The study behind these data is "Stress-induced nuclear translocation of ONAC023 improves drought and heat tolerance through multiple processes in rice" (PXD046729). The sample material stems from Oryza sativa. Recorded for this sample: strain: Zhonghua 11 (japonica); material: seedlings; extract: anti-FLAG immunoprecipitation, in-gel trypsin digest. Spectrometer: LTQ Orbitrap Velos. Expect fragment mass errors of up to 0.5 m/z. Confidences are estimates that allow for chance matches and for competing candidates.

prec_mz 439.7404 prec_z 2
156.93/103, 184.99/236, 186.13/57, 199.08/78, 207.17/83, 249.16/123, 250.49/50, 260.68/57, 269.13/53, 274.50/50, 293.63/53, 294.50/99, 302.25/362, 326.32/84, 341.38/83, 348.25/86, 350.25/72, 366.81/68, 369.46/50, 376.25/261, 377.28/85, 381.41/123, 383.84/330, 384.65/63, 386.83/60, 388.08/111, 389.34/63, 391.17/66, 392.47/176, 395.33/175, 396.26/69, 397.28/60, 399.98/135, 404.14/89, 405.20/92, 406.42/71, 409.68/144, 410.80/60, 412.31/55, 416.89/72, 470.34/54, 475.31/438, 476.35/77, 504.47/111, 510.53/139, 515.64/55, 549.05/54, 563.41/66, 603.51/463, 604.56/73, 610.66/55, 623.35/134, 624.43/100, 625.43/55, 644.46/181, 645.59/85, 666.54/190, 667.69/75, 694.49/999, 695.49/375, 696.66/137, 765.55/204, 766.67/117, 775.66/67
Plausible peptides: {"LAAM[Oxidation]SNKK": "near certain"}
Explained intensity: 25%; Measured neutral mass: 877.466 Da; Order not fixed by the main ion series: M4-S5, N6-K8
Peak identities:
156.93/103 "?", 184.99/236 "b_2+", 186.13/57 "?", 199.08/78 "?", 207.17/83 "?", 249.16/123 "?", 250.49/50 "?", 260.68/57 "?", 269.13/53 "?", 274.50/50 "?", 293.63/53 "?", 294.50/99 "?", 302.25/362 "?", 326.32/84 "?", 341.38/83 "?", 348.25/86 "?", 350.25/72 "?", 366.81/68 "?", 369.46/50 "?", 376.25/261 "?", 377.28/85 "?", 381.41/123 "?", 383.84/330 "?", 384.65/63 "?", 386.83/60 "?", 388.08/111 "?", 389.34/63 "y_3+", 391.17/66 "?", 392.47/176 "?", 395.33/175 "?", 396.26/69 "?", 397.28/60 "?", 399.98/135 "?", 404.14/89 "?", 405.20/92 "?", 406.42/71 "?", 409.68/144 "?", 410.80/60 "?", 412.31/55 "?", 416.89/72 "?", 470.34/54 "?", 475.31/438 "?", 476.35/77 "?", 504.47/111 "?", 510.53/139 "?", 515.64/55 "?", 549.05/54 "?", 563.41/66 "?", 603.51/463 "?", 604.56/73 "?", 610.66/55 "?", 623.35/134 "y_5+", 624.43/100 "?", 625.43/55 "?", 644.46/181 "?", 645.59/85 "?", 666.54/190 "?", 667.69/75 "?", 694.49/999 "y_6+", 695.49/375 "y_6+ isotope", 696.66/137 "?", 765.55/204 "y_7+", 766.67/117 "y_7+ isotope", 775.66/67 "?"